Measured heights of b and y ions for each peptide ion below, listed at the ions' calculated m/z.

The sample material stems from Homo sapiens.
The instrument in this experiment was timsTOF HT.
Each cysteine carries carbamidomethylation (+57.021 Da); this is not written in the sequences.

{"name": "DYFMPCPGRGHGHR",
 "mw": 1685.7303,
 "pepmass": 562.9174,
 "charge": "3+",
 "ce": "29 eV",
 "mass_to_charge": [279.098, 426.166, 565.773, 631.293, 704.827],
 "intensity": [0.33, 0.21, 1.00, 0.65, 0.83],
 "label": ["b2", "b3", "y10++", "y11++", "y12++"]}

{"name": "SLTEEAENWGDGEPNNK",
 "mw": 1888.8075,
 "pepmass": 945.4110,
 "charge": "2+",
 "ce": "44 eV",
 "mass_to_charge": [375.199, 560.256, 658.315, 773.342, 830.364, 1016.443, 1130.486, 1232.507, 1259.529, 1330.566, 1418.571],
 "intensity": [1.00, 0.71, 0.47, 0.89, 0.76, 0.52, 0.51, 0.56, 0.49, 0.55, 0.67],
 "label": ["y3", "b5", "y6", "y7", "y8", "y9", "y10", "b11", "y11", "y12", "b13"]}

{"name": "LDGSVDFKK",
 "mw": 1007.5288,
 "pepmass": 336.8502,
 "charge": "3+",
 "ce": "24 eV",
 "mass_to_charge": [275.208, 362.205, 422.276, 537.303, 636.372, 723.404, 780.425],
 "intensity": [0.26, 0.86, 0.67, 0.97, 1.00, 0.36, 0.41],
 "label": ["y2", "y6++", "y3", "y4", "y5", "y6", "y7"]}

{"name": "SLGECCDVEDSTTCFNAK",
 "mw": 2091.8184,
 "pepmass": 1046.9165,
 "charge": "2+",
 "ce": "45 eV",
 "mass_to_charge": [332.193, 387.187, 639.292, 822.276, 1043.446, 1165.414, 1546.615],
 "intensity": [1.00, 0.38, 0.52, 0.38, 0.48, 0.35, 0.22],
 "label": ["y3", "b4", "y5", "b7", "y9", "b10", "y13"]}

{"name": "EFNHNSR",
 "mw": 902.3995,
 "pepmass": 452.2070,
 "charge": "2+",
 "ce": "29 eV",
 "mass_to_charge": [376.194, 513.253, 528.220, 627.296, 774.364],
 "intensity": [0.25, 0.39, 0.48, 1.00, 0.32],
 "label": ["y3", "y4", "b4", "y5", "y6"]}

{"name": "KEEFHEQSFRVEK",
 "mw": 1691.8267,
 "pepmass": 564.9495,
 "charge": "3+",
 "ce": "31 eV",
 "mass_to_charge": [258.145, 580.296, 653.831, 678.393, 718.352, 765.425, 773.868, 782.873, 800.357, 893.484, 1015.448],
 "intensity": [0.79, 1.00, 0.35, 0.70, 0.46, 0.46, 0.70, 0.36, 0.48, 0.54, 0.84],
 "label": ["b2", "y9++", "y10++", "y5", "y11++", "y6", "b12++", "y12++", "b6", "y7", "b8"]}

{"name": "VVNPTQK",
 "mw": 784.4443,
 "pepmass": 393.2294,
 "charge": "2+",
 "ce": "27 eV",
 "mass_to_charge": [199.144, 275.171, 313.187, 376.219, 410.240, 473.272, 511.287, 587.315, 686.383],
 "intensity": [0.02, 0.18, 0.03, 0.27, 0.01, 1.00, 0.01, 0.95, 0.37],
 "label": ["b2", "y2", "b3", "y3", "b4", "y4", "b5", "y5", "y6"]}

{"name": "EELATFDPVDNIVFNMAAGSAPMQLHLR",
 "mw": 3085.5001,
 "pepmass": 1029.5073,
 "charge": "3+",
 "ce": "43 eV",
 "mass_to_charge": [259.092, 372.177, 425.262, 443.214, 447.753, 483.271, 526.787, 538.346, 544.261, 666.405, 691.330, 691.855, 806.357, 822.411, 871.945, 894.498, 965.535, 1043.022, 1092.556, 1109.588, 1117.505, 1141.083, 1180.625, 1198.596, 1231.548, 1272.130, 1322.654, 1643.814],
 "intensity": [0.95, 0.41, 0.26, 0.30, 0.65, 0.44, 0.66, 0.55, 0.32, 0.27, 0.54, 0.30, 0.54, 0.44, 0.64, 0.23, 0.23, 0.43, 0.55, 0.36, 0.38, 0.61, 0.59, 1.00, 0.27, 0.81, 0.62, 0.38],
 "label": ["b2", "b3", "y3", "b4", "y7++", "y8++", "y9++", "y4", "b5", "y5", "b6", "y13++", "b7", "y15++", "y16++", "y7", "y8", "y19++", "y20++", "y10", "b10", "y21++", "y11", "y22++", "b11", "y23++", "y24++", "y15"]}

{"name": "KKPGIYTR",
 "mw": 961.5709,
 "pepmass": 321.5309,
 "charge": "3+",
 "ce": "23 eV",
 "mass_to_charge": [276.167, 439.230, 552.314, 609.336, 706.388],
 "intensity": [0.27, 1.00, 0.27, 0.24, 0.38],
 "label": ["y2", "y3", "y4", "y5", "y6"]}

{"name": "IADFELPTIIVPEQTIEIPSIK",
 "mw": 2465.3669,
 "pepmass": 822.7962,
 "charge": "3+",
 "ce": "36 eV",
 "mass_to_charge": [444.282, 447.224, 576.266, 627.851, 677.385, 686.408, 689.350, 786.403, 799.492, 887.451, 889.519, 900.540, 946.061, 1000.535, 1028.599, 1113.619, 1157.641, 1212.688, 1254.694],
 "intensity": [0.94, 0.35, 0.50, 0.84, 1.00, 0.34, 0.45, 0.27, 0.27, 0.48, 0.47, 0.78, 0.77, 0.37, 0.51, 0.39, 0.50, 0.23, 0.32],
 "label": ["y4", "b4", "b5", "y11++", "y12++", "y6", "b6", "b7", "y7", "b8", "y16++", "y8", "y17++", "b9", "y9", "b10", "y10", "b11", "y11"]}